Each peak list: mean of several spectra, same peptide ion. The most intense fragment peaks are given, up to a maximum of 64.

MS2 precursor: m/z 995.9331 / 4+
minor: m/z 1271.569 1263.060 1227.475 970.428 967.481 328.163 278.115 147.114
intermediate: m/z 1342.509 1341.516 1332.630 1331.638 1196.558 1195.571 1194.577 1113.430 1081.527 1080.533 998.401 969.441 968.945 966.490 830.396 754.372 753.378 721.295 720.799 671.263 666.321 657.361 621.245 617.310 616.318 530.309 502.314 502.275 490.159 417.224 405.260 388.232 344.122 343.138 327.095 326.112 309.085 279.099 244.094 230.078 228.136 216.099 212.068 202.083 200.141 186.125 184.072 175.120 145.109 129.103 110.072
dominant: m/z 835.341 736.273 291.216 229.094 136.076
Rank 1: [+144.1021]-C[+57.0215]SNDDVYDNNVYNNNVYDNNVHNNNVHNNNVR
Est. probability: 99%
Modified residues: an iTRAQ 4-plex tag on the N-terminus and carbamidomethylation on C1
Molecular formula: C159[13C]3H238N55[15N]O61S
Matched intensity: 70%
Backbone bonds with an ion: 17 of 31
Assigned peaks: 110.072 imm(H), 136.076 imm(Y), 145.109 intact tag, 175.120 y1, 184.072 internal SN-H2O, 202.083 internal SN, 229.094 internal NN, 230.078 internal ND, 278.115 internal YN, 279.099 internal YD, 328.163 internal NNV, 343.138 internal NNN, 344.122 internal DNN, 388.232 y3, 502.275 y4, 616.318 y5, 621.245 b4, 666.321 y11++, 736.273 b5, 753.378 y6, 754.372 y6 isotope, 835.341 b6, 966.490 y8, 967.481 y8 isotope, 968.945 y16++, 969.441 y16++ isotope, 998.401 b7, 1080.533 y9, 1081.527 y9 isotope, 1113.430 b8, 1194.577 y10, 1195.571 y10 isotope, 1196.558 y10 2nd isotope, 1227.475 b9, 1331.638 y11, 1332.630 y11 isotope, 1341.516 b10, 1342.509 b10 isotope

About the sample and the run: Taxon: Plasmodium falciparum. Fragmentation was done with HCD.